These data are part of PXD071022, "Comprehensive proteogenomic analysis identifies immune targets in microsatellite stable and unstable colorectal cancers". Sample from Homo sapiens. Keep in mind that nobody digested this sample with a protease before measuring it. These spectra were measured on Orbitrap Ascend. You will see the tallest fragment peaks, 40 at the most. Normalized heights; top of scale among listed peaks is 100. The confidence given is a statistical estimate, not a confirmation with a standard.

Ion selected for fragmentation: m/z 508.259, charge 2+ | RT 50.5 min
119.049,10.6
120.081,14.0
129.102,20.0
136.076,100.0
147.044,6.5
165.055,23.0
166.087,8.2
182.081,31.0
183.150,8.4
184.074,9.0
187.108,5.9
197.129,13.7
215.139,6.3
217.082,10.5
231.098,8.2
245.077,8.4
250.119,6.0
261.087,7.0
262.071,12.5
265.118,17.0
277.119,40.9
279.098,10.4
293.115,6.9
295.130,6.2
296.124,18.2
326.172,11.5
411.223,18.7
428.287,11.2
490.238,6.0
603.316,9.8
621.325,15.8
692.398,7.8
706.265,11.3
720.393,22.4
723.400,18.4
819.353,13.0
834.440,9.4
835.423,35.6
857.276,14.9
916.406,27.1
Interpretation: YEKSIVNY
Certainty: 99%
Alternative assignments: none close
Theoretical neutral mass: 1014.5022 Da
Organism: Homo sapiens
Neutral mass: 1014.503 Da
Order taken from the database: Y1-E2, K3-I5
Marked peaks: 136.076 [Imm-Y] | 182.081 [y1+] | 265.118 [a2+] | 279.098 [y2-NH3+] | 293.115 [b2+] | 296.124 [y2+] | 428.287 [int. KSIV] | 603.316 [b5-H2O+] | 621.325 [b5+] | 692.398 [a6+] | 720.393 [b6+] | 723.400 [y6+] | 834.440 [b7+] | 835.423 [y7-NH3+]